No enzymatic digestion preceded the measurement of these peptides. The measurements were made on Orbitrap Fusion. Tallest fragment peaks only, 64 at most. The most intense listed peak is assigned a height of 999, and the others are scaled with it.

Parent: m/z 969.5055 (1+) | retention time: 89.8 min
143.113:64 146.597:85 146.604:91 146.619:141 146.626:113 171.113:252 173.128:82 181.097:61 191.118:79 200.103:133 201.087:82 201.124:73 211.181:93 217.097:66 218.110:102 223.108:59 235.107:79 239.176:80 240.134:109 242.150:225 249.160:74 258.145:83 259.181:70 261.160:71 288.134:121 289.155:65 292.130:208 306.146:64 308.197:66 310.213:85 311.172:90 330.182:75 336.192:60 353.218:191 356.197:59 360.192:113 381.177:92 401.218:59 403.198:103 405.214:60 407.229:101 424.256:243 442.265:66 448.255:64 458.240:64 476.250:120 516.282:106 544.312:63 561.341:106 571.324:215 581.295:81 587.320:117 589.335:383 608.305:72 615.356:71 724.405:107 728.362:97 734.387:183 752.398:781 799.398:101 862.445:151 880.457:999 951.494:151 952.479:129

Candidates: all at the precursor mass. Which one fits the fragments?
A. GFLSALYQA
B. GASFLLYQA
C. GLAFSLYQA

C fits best. Matching the b and y ions to the spectrum gives 7 for A, 6 for B and 10 for C.

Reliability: very high, 99%
Fragment matches:
381.177  y3+
581.295  y5+
728.362  y6+
799.398  y7+
171.113  b2+
242.150  b3+
476.250  b5+
589.335  b6+
752.398  b7+
880.457  b8+
200.103  y2-H2O+
458.240  b5-H2O+
571.324  b6-H2O+
734.387  b7-H2O+
862.445  b8-H2O+
448.255  a5+
561.341  a6+
724.405  a7+
951.494  precursor-H2O+
952.479  precursor-NH3+
173.128  SL-CO internal
201.124  SL internal
217.097  FS-H2O internal
235.107  FS internal
288.134  AFS-H2O internal
292.130  YQ internal
306.146  AFS internal
405.214  LYQ internal